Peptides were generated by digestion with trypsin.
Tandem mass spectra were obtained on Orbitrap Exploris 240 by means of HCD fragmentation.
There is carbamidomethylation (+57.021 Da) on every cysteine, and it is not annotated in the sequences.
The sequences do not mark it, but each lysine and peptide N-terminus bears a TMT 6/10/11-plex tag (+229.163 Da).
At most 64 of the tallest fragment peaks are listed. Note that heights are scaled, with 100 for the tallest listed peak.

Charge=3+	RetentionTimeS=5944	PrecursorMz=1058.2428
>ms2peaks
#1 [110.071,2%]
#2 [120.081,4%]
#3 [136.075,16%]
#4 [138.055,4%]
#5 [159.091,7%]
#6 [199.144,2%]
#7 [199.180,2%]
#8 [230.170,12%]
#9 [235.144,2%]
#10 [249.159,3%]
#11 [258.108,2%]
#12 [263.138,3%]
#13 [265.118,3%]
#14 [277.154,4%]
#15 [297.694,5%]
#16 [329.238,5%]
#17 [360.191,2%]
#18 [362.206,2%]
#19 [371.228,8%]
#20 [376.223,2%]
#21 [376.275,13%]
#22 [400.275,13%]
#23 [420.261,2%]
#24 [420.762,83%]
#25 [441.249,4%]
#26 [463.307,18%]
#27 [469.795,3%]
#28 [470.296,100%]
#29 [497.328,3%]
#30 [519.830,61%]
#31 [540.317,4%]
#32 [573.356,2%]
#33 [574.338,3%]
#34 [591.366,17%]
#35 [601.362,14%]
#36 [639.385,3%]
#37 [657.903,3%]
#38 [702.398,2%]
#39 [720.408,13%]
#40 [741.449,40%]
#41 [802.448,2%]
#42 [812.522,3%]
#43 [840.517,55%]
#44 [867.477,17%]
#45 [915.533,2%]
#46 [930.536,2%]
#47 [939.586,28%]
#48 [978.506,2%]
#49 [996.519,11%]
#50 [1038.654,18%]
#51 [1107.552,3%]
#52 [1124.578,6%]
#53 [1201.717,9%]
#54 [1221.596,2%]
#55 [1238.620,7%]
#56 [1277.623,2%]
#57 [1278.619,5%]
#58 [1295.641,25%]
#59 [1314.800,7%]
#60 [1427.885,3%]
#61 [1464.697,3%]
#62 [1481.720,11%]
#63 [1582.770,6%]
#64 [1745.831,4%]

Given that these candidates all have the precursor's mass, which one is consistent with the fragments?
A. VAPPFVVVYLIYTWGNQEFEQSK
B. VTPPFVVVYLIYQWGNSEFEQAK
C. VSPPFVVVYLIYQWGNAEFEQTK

Answer: A (VAPPFVVVYLIYTWGNQEFEQSK). Compare the matched b and y ions: 22 for A, 3 for B and 4 for C.

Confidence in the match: 99%
Marked peaks: 376.275: y1 | 463.307: y2 | 591.366: y3 | 720.408: y4 | 867.477: y5 | 996.519: y6 | 1124.578: y7 | 1238.620: y8 | 1295.641: y9 | 1481.720: y10 | 1582.770: y11 | 1745.831: y12 | 329.238: b1 | 400.275: b2 | 497.328: b3 | 741.449: b5 | 840.517: b6 | 939.586: b7 | 1038.654: b8 | 1201.717: b9 | 1314.800: b10 | 1427.885: b11 | 573.356: y3-H2O | 574.338: y3-NH3 | 702.398: y4-H2O | 978.506: y6-H2O | 1107.552: y7-NH3 | 1221.596: y8-NH3 | 1277.623: y9-H2O | 1278.619: y9-NH3 | 1464.697: y10-NH3 | 812.522: a6 | 199.144: int(VV) | 235.144: int(VY-CO) | 249.159: int(YL-CO) | 258.108: int(QE) | 263.138: int(VY) | 265.118: int(YT) | 277.154: int(YL) | 362.206: int(VVY) | 376.223: int(VYL) | 441.249: int(PPFV) | 540.317: int(PPFVV) | 639.385: int(PPFVVV) | 120.081: Imm-F | 136.075: Imm-Y | 159.091: Imm-W | 230.170: whole tag